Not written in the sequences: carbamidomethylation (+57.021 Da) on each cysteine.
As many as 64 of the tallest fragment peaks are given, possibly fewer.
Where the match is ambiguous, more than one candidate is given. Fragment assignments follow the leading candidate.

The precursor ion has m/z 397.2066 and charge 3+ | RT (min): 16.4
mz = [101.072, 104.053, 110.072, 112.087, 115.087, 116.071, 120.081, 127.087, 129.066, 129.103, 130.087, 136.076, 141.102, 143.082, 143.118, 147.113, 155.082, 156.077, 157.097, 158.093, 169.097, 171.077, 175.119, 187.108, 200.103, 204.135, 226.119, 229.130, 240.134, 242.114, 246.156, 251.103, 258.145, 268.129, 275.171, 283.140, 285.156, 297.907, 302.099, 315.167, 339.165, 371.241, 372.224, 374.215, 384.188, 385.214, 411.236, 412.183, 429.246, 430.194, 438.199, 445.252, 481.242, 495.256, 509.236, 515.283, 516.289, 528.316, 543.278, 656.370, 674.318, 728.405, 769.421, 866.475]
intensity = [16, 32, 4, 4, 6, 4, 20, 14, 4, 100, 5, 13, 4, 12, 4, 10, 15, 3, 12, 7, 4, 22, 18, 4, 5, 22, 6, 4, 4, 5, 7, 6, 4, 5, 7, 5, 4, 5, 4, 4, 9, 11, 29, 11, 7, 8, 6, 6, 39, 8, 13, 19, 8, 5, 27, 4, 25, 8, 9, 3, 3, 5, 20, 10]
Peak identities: 101.07 immonium Q, 104.05 immonium M, 112.09 immonium R-NH3, 158.09 y_1-NH3, 175.12 y_1, 229.13 y_2-NH3, 240.13 b_2-H2O, 246.16 y_2, 258.15 b_2, 302.10 internal EGD, 315.17 b_3, 374.22 y_3, 412.18 b_4-H2O, 430.19 b_4, 445.25 y_4, 515.28 a_5, 516.29 y_5, 543.28 b_5, 674.32 b_6
First choice: KEGDLMAAQAR (confidence 0.99)
Mods: none
Theoretical neutral mass: 1188.5921 Da
Share of listed intensity explained: 26%
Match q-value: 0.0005
Protein match: Prelamin-A/C (LMNA, A0A9L0RWC4)
Taxon: Equus caballus
Order not fixed by the main ion series: K1-E2

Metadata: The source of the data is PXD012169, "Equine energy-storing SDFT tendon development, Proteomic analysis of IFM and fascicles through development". In terms of species, the sample is from Equus caballus. Sample conditions: material: superficial digital flexor tendon interfascicular matrix; time: foetus (6-9 months gestation). Peptides were generated by digestion with trypsin. The mass spectrometer used for acquisition was Q Exactive.